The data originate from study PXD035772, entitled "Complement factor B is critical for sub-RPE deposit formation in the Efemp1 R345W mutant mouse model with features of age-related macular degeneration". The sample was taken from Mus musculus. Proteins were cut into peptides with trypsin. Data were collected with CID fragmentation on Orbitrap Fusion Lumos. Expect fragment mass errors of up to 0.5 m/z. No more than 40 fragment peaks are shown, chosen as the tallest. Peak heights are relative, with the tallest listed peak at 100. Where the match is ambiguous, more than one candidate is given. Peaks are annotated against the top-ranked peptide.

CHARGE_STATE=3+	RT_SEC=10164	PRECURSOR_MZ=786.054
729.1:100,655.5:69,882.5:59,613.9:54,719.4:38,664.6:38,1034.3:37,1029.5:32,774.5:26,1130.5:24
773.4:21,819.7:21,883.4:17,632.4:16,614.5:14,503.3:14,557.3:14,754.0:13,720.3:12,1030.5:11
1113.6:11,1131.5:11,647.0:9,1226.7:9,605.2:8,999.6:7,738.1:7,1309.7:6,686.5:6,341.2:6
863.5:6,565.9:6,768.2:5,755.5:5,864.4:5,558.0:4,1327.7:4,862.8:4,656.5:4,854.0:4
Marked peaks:
503.3: y4
632.4: y5
719.4: y6
882.5: y7
1029.5: y8
1130.5: y9
565.9: y9^2+
686.5: b4
773.4: b5
999.6: b7
1113.6: b8
1226.7: b9
613.9: b9^2+
1327.7: b10
664.6: b10^2+
738.1: b11^2+
819.7: b12^2+
862.8: b13^2+
1034.3: b16^2+
755.5: b5-H2O
1309.7: b10-H2O
655.5: b10-H2O^2+
729.1: b11-H2O^2+
854.0: b13-H2O^2+
720.3: y6 isotope
883.4: y7 isotope
1030.5: y8 isotope
1131.5: y9 isotope
Suggested sequence: (tmt)-LVDESPENLTFYSENVDR
Conf.: 0.99
Chemical formula: C100[13C]4H159N24[15N]O37; Calculated mass: 2355.1433 Da; Protein match: Odorant-binding protein 1a (Obp1a, Q9D3H2); Location: 97-114; Organism: Mus musculus; Observed mass: 2355.140 Da